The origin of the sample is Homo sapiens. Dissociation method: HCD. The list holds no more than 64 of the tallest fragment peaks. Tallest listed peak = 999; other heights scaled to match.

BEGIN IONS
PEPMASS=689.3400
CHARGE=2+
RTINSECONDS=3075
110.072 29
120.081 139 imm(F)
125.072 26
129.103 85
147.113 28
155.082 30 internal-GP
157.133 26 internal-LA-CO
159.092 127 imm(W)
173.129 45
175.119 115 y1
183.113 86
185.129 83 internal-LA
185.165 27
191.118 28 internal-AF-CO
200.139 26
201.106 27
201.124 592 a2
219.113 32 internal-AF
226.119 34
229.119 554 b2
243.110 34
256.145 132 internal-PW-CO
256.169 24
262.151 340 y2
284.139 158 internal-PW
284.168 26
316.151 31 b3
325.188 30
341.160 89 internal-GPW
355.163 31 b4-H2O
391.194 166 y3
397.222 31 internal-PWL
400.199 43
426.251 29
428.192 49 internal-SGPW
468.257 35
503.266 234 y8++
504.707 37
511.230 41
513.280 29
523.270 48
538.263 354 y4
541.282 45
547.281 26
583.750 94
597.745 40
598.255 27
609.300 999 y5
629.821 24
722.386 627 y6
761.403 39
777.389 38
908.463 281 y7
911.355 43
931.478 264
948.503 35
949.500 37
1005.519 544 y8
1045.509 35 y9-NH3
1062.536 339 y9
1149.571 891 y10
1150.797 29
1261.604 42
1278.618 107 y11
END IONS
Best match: VESGPWLAFESR (prob. 0.90)
PTMs: none
Protein: Beta-crystallin B3 (CRYBB3, P26998)
Protein's organism: Homo sapiens
Neutral mass: 1376.665 Da
Order not shown by the fragments: none